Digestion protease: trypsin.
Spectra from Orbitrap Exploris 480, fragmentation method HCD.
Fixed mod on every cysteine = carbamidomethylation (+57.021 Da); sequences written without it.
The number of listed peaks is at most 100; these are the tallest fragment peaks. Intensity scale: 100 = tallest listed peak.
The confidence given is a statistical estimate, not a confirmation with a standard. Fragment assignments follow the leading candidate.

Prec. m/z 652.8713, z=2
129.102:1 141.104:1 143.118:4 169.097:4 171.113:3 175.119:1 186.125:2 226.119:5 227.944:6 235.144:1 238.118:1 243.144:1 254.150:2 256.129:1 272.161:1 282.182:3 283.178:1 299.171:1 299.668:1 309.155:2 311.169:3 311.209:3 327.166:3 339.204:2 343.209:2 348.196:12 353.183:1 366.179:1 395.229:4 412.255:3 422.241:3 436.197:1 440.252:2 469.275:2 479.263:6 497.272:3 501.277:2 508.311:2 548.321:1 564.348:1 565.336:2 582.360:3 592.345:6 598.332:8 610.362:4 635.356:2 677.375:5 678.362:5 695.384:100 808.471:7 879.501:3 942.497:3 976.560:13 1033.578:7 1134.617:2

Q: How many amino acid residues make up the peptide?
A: Length: 14 residues.

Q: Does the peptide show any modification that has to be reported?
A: No.

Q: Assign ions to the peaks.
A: 175.119 (y1); 343.209 (y3); 501.277 (y5); 598.332 (y6); 695.384 (y7); 348.196 (y7++); 808.471 (y8); 879.501 (y9); 440.252 (y9++); 976.560 (y10); 1033.578 (y11); 1134.617 (y12); 171.113 (b2); 272.161 (b3); 497.272 (b6); 610.362 (b7); 677.375 (y7-H2O); 678.362 (y7-NH3); 254.150 (b3-H2O); 311.169 (b4-H2O); 479.263 (b6-H2O); 592.345 (b7-H2O); 143.118 (a2); 469.275 (a6); 582.360 (a7); 141.104 (int(PA-CO)); 169.097 (int(PA)); 226.119 (int(GPA)); 238.118 (int(TGP-H2O)); 256.129 (int(TGP)); 282.182 (int(PAL)); 327.166 (int(TGPA)); 339.204 (int(GPAL)); 353.183 (int(PPGT))

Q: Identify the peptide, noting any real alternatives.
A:
* GLTGPALPPGTPAR (prob. 99%)

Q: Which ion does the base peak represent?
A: m/z 695.384: y7, the last 7 residues (PPGTPAR), charge 1+.

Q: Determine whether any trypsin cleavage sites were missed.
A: There are none.